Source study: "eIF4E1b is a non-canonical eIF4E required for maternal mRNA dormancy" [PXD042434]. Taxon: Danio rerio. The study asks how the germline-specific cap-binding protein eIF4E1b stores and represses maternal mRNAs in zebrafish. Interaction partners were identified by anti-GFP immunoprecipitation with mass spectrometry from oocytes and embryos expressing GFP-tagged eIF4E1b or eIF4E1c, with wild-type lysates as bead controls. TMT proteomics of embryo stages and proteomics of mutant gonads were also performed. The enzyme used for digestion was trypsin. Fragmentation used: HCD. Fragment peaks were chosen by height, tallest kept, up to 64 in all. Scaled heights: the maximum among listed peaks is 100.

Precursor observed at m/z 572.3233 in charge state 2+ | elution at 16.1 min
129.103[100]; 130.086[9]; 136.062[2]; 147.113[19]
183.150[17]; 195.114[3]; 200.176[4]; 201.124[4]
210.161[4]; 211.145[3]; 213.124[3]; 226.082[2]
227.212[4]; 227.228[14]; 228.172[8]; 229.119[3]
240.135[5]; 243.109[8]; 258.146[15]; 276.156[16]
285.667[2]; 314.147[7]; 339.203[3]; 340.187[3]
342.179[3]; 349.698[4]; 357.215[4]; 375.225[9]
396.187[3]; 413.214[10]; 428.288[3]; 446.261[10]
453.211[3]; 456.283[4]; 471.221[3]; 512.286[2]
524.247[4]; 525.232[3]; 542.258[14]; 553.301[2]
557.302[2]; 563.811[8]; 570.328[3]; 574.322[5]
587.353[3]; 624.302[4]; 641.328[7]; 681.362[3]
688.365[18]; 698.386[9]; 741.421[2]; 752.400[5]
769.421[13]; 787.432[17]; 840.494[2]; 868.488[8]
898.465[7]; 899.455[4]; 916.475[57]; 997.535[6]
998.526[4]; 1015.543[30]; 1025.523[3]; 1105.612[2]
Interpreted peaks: 129.103 [y(1)-H2O+], 130.086 [y(1)-NH3+], 147.113 [y(1)+], 200.176 [a(2)+], 201.124 [int VE-CO], 210.161 [b(2)-H2O+], 211.145 [b(2)-NH3+], 228.172 [b(2)+], 229.119 [int VE], 243.109 [int NQ], 258.146 [y(2)-H2O+], 276.156 [y(2)+], 285.667 [b(5)++], 314.147 [int NQA], 339.203 [b(3)-H2O+], 340.187 [b(3)-NH3+], 342.179 [int VNQ], 349.698 [b(6)++], 357.215 [b(3)+], 375.225 [y(3)+], 413.214 [int VNQA], 428.288 [a(4)+], 446.261 [y(4)+], 456.283 [b(4)+], 471.221 [int EVNQ], 553.301 [b(5)-NH3+], 563.811 [precursor-NH3++], 570.328 [b(5)+], 574.322 [y(5)+], 681.362 [b(6)-NH3+], 688.365 [y(6)+], 698.386 [b(6)+], 752.400 [b(7)-NH3+], 769.421 [b(7)+], 787.432 [y(7)+], 840.494 [a(8)+], 868.488 [b(8)+], 898.465 [y(8)-H2O+], 899.455 [y(8)-NH3+], 916.475 [y(8)+], 997.535 [b(9)+], 998.526 [y(9)-NH3+], 1015.543 [y(9)+]
Candidate: KVEVNQAVEK
Confidence: 99%
Calculated monoisotopic mass: 1142.6295 Da
Mass error: +2.2 ppm
Matched intensity: 82%
Cleavages seen: 9 of 9
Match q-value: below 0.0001